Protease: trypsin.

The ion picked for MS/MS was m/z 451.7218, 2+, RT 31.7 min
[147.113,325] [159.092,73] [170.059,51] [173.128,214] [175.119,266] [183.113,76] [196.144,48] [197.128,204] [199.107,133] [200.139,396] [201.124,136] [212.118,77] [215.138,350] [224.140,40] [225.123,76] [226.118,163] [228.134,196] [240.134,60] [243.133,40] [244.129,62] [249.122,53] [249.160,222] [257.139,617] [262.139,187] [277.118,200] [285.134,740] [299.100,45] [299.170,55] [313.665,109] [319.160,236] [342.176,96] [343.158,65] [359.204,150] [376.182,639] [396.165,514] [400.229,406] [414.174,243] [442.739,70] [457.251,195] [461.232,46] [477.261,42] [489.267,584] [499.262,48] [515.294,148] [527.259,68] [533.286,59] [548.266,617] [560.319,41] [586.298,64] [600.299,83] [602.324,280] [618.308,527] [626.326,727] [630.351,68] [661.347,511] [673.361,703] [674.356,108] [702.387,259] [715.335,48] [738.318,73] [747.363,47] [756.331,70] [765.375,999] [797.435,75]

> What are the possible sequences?
HFEIGGDK
Match confidence: confident
Runners-up: n/a

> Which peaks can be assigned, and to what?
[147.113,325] [y1] [159.092,73] [unassigned] [170.059,51] [unassigned] [173.128,214] [unassigned] [175.119,266] [unassigned] [183.113,76] [unassigned] [196.144,48] [unassigned] [197.128,204] [unassigned] [199.107,133] [unassigned] [200.139,396] [unassigned] [201.124,136] [unassigned] [212.118,77] [unassigned] [215.138,350] [int. EI-CO] [224.140,40] [unassigned] [225.123,76] [int. EI-H2O] [226.118,163] [unassigned] [228.134,196] [int. IGG] [240.134,60] [unassigned] [243.133,40] [int. EI] [244.129,62] [y2-H2O] [249.122,53] [int. FE-CO] [249.160,222] [unassigned] [257.139,617] [a2] [262.139,187] [y2] [277.118,200] [int. FE] [285.134,740] [b2] [299.100,45] [unassigned] [299.170,55] [unassigned] [313.665,109] [unassigned] [319.160,236] [y3] [342.176,96] [unassigned] [343.158,65] [int. IGGD] [359.204,150] [unassigned] [376.182,639] [y4] [396.165,514] [b3-H2O] [400.229,406] [unassigned] [414.174,243] [b3] [442.739,70] [unassigned] [457.251,195] [unassigned] [461.232,46] [unassigned] [477.261,42] [unassigned] [489.267,584] [y5] [499.262,48] [a4] [515.294,148] [unassigned] [527.259,68] [b4] [533.286,59] [unassigned] [548.266,617] [unassigned] [560.319,41] [unassigned] [586.298,64] [unassigned] [600.299,83] [y6-H2O] [602.324,280] [unassigned] [618.308,527] [y6] [626.326,727] [unassigned] [630.351,68] [unassigned] [661.347,511] [unassigned] [673.361,703] [unassigned] [674.356,108] [unassigned] [702.387,259] [unassigned] [715.335,48] [unassigned] [738.318,73] [b7-H2O] [747.363,47] [y7-H2O] [756.331,70] [b7] [765.375,999] [y7] [797.435,75] [unassigned]

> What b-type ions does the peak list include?
b2, b3, b4 and b7.

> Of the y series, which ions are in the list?
y1, y2, y3, y4, y5, y6 and y7.

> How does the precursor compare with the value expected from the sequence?
The m/z should be 451.7220 in theory, so the error is -0.4 ppm.